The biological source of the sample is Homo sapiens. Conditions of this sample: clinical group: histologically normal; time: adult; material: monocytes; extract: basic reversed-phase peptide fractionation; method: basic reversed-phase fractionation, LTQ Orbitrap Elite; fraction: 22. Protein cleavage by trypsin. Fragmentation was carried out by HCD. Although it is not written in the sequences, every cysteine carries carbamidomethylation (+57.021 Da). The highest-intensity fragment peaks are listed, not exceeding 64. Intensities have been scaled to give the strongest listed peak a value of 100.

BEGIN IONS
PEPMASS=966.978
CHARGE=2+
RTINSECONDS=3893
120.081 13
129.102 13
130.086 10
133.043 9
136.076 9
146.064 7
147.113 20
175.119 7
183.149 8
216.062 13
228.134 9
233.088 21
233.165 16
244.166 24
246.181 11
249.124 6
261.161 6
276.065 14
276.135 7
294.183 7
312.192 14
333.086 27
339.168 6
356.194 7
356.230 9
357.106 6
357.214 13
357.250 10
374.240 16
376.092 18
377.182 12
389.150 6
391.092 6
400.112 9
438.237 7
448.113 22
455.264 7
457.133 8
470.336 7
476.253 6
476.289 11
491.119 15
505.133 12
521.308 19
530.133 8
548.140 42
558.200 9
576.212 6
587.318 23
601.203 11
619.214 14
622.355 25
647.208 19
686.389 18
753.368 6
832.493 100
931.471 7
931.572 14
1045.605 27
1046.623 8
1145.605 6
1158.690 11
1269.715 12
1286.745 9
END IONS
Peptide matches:
  (+43.01)-GDCDGVQINVPITFQVK | 99%
Intensity explained: 72% | Cleavages seen: 13 of 16 | Organism: Homo sapiens | Order taken from the database: G1-D2, N9-V10, P11-I12
Peak assignments:
* 120.08 = immonium F
* 129.10 = y1-H2O
* 130.09 = y1-NH3
* 133.04 = immonium C(cam)
* 147.11 = y1
* 216.06 = b2
* 228.13 = internal-VQ
* 246.18 = y2
* 249.12 = internal-TF
* 276.07 = internal-DC
* 276.14 = internal-FQ
* 294.18 = internal-PIT-H2O
* 312.19 = internal-PIT
* 333.09 = internal-CDG
* 356.19 = internal-QIN
* 356.23 = y3-H2O
* 357.21 = y3-NH3
* 374.24 = y3
* 376.09 = b3
* 377.18 = internal-TFQ
* 391.09 = internal-DCD
* 448.11 = internal-DCDG
* 455.26 = internal-VQIN
* 476.25 = internal-TFQV
* 491.12 = b4
* 521.31 = y4
* 530.13 = b5-H2O
* 548.14 = b5
* 587.32 = internal-PITFQ
* 619.21 = a6
* 622.36 = y5
* 647.21 = b6
* 686.39 = internal-PITFQV
* 832.49 = y7
* 1045.61 = y9
* 1158.69 = y10
* 1269.72 = y11-NH3
* 1286.75 = y11